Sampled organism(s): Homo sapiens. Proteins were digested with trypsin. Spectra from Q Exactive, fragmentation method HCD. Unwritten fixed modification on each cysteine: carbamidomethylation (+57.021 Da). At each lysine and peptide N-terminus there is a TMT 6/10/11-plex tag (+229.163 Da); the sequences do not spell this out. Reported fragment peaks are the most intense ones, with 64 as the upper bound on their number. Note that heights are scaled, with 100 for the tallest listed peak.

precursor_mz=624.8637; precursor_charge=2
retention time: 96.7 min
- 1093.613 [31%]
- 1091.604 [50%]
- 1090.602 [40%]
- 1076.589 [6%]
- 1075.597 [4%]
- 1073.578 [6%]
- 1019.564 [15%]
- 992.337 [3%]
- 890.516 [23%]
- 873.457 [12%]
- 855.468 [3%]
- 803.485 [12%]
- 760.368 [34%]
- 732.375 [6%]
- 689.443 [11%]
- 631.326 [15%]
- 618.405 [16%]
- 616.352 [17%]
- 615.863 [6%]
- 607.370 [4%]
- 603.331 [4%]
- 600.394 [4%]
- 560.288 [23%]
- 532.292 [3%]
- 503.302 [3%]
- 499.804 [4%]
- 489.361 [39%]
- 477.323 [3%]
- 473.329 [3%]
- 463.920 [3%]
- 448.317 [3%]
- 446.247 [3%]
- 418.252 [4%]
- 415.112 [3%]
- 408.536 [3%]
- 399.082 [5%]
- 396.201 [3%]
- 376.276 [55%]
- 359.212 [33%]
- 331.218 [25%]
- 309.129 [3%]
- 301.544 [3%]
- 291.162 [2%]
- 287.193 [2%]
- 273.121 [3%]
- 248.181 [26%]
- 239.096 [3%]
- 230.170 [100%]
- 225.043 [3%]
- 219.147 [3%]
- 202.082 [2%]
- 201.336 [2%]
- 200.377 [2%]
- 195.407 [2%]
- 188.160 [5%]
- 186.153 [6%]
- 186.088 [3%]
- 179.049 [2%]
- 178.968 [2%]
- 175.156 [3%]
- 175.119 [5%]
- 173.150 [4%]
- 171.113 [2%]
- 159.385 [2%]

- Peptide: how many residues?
  The peptide is 7 residues long.

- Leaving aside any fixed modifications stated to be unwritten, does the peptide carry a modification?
  The answer is no.

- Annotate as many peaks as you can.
  230.17 (whole tag), 376.28 (y1), 489.36 (y2), 760.37 (b5), 359.21 (b1), 331.22 (a1), 890.52 (y6), 560.29 (b3), 616.35 (p-NH3++), 618.41 (y3), 631.33 (b4), 803.49 (y5), 873.46 (b6), 689.44 (y4), 732.38 (a5), 615.86 (p-H2O++), 418.25 (a2), 600.39 (y3-H2O), 603.33 (a4), 446.25 (b2), 532.29 (a3), 273.12 (internal SNA), 186.09 (internal NA), 202.08 (internal SN)

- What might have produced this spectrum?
    ESNAELK - 99%